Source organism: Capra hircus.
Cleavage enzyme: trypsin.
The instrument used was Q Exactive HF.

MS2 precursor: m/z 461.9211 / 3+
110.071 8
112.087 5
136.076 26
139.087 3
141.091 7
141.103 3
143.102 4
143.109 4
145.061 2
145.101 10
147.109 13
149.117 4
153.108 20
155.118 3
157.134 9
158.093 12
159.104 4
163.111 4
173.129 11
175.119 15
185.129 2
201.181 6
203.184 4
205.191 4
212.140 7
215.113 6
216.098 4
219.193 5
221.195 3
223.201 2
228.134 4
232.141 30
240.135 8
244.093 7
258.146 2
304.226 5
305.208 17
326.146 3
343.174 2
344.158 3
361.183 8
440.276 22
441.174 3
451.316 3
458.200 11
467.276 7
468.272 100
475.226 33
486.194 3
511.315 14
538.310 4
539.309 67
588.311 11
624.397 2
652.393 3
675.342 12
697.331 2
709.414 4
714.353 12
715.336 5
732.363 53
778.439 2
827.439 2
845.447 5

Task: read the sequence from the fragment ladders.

The precursor appears at m/z 461.9211 with charge 3+; its neutral mass is 1382.741 Da.

From a start of water plus a proton (19.018), the y ions read from the C-terminal end:
y1 175.119: +156.101 = R
y2 232.141: +57.022 = G
y3 361.183: +129.042 = E
y4 475.226: +114.043 = N
y5 588.311: +113.085 = L/I
y6 675.342: +87.031 = S
y7 732.363: +57.021 = G
y8 845.447: +113.084 = L/I
From the last y ion to the intact peptide (MH+): 538.30 = a gap, perhaps A + Y, or F + S, or H + P, after taking off the terminal +304.21

The b ions, taken from the N-terminus, build up from a proton (1.007):
b1 468.272: +467.265 = Y with the terminal +304.21
b2 539.309: +71.037 = A
b3 652.393: +113.084 = L/I
b4 709.414: +57.021 = G

The matched peptide reads [+304.2054]-YAIGSLNEGR and has a calculated mass of 1382.746 Da. The steps do not tell L from I, so the letters chosen there are not shown by the ladders.

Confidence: secure
Fragment annotation: 468.272 is b1+, 539.309 is b2+, 732.363 is y7+, 475.226 is y4+, 232.141 is y2+, 136.076 is imm Y, 440.276 is a1+, 175.119 is y1+, 511.315 is a2+, 714.353 is y7-H2O+, 675.342 is y6+, 158.093 is y1-NH3+, 588.311 is y5+, 458.200 is y4-NH3+, 157.134 is internal-AI-CO, 361.183 is y3+, 240.135 is internal-IGS-H2O, 244.093 is internal-NE, 215.113 is y2-NH3+, 112.087 is imm R-NH3, 715.336 is y7-NH3+, 845.447 is y8+, 228.134 is internal-LN, 709.414 is b4+, 216.098 is internal-NE-CO, 652.393 is b3+, 344.158 is y3-NH3+, 258.146 is internal-IGS, 827.439 is y8-H2O+, 185.129 is internal-AI, 778.439 is b5-H2O+, 624.397 is a3+, 145.061 is internal-GS, 343.174 is y3-H2O+